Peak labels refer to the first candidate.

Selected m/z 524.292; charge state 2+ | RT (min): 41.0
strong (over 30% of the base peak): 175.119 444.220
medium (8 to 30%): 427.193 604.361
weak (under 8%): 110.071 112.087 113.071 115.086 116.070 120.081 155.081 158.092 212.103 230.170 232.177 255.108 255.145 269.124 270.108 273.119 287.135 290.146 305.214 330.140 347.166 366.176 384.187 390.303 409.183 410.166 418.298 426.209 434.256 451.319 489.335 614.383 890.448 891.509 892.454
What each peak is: 175.12 -> y(1) +R, 290.15 -> y(2) +D, 347.17 -> y(3) +G, 444.22 -> y(4) +P, 418.30 -> b(1) +[TMTpro]-L, 489.34 -> b(2) +A, 604.36 -> b(3) +D, 158.09 -> y(1)-17, 273.12 -> y(2)-17, 330.14 -> y(3)-17, 426.21 -> y(4)-18, 427.19 -> y(4)-17, 390.30 -> a(1), 155.08 -> internal PG, 270.11 -> internal DPG, 112.09 -> imm. R-17, 305.21 -> intact tag
Matches: {"[TMTpro]-LADPGDR": 0.98}
Monoisotopic mass: 1046.5681 Da
Matched intensity: 80%
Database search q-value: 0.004
Taxon: Mus musculus
Measured neutral mass: 1046.569 Da

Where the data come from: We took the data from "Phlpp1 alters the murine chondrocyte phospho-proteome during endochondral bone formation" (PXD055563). The sample material stems from Mus musculus. Conditions of this sample: material: chondrocytes; extract: total protein (unenriched); fraction: 07. Enzyme used for proteolysis: trypsin. Mass spectrometer used: Orbitrap Fusion Lumos.